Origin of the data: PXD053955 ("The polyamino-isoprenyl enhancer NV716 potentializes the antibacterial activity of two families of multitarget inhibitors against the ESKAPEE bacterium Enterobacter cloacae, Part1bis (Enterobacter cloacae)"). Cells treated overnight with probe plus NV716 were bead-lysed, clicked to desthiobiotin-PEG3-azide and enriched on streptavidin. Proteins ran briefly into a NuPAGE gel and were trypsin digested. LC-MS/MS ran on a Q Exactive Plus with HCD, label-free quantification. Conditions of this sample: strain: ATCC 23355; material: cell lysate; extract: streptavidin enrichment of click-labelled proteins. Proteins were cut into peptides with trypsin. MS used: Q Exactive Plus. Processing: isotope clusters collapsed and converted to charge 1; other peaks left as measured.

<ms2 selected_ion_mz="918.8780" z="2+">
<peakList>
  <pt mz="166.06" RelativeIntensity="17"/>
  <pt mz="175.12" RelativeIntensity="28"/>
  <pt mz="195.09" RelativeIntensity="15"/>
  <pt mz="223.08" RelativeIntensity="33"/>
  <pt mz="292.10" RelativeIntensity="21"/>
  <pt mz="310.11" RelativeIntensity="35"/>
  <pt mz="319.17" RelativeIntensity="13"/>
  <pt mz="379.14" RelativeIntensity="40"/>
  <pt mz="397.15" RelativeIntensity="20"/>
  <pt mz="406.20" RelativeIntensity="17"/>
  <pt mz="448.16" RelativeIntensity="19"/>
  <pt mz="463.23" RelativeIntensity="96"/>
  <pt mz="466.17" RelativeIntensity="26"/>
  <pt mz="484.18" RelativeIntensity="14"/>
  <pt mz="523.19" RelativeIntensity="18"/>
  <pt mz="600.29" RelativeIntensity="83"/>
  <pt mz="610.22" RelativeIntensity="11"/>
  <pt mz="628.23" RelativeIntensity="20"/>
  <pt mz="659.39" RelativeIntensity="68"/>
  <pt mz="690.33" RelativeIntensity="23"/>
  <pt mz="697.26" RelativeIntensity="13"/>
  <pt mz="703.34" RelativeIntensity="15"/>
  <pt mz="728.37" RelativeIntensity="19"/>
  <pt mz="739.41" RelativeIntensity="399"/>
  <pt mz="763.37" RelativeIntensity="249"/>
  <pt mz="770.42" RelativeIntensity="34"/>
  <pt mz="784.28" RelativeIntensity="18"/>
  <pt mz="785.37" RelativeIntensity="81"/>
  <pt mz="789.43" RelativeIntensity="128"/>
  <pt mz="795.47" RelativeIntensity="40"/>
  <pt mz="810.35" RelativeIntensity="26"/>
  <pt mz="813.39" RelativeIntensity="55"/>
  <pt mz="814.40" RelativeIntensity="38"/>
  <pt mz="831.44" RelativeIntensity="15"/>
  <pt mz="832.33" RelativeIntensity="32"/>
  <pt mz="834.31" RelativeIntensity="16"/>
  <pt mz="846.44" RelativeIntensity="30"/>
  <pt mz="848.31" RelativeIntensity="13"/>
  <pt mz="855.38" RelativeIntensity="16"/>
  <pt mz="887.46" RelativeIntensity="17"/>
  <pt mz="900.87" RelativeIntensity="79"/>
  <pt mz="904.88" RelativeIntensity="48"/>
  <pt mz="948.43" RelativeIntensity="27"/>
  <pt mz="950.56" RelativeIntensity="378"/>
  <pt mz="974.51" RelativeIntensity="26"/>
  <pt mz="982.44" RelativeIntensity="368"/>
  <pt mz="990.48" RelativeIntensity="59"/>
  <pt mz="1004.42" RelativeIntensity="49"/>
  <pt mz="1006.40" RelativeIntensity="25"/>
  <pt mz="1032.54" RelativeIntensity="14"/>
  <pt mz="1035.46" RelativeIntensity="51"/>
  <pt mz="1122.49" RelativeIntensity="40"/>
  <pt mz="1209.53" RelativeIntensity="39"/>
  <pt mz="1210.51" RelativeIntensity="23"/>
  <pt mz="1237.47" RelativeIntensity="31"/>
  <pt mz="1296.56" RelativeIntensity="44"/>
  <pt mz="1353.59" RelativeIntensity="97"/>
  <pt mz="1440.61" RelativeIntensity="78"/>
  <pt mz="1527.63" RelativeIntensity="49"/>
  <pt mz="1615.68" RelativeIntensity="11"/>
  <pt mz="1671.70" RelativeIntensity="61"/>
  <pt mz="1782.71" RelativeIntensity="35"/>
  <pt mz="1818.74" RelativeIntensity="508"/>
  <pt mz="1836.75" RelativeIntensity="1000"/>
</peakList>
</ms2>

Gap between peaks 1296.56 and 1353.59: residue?
The interval measures 57.03 and matches glycine (G), residue mass 57.02.

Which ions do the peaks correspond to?
175.12 y1, 319.17 y3, 406.20 y4, 463.23 y5, 600.29 y6, 785.37 y8, 948.43 y9, 1035.46 y10, 1122.49 y11, 1209.53 y12, 1296.56 y13, 1353.59 y14, 1440.61 y15, 1527.63 y16, 1671.70 y18, 166.06 b1, 223.08 b2, 310.11 b3, 397.15 b4, 484.18 b5, 628.23 b7, 1237.47 b13, 292.10 b3-H2O, 379.14 b4-H2O, 466.17 b5-H2O, 523.19 b6-H2O, 610.22 b7-H2O, 697.26 b8-H2O, 784.28 b9-H2O, 195.09 a2, 1836.75 p

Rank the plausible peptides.
#1 [Formyl]-HGSSSGSSSSYGQHGSGSR (85%)

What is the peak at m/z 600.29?
The ion y6 accounts for m/z 600.29: the last 6 residues (HGSGSR), charge 1+.

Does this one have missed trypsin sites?
No.

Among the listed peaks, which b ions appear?
b1, b2, b3, b4, b5, b7 and b13.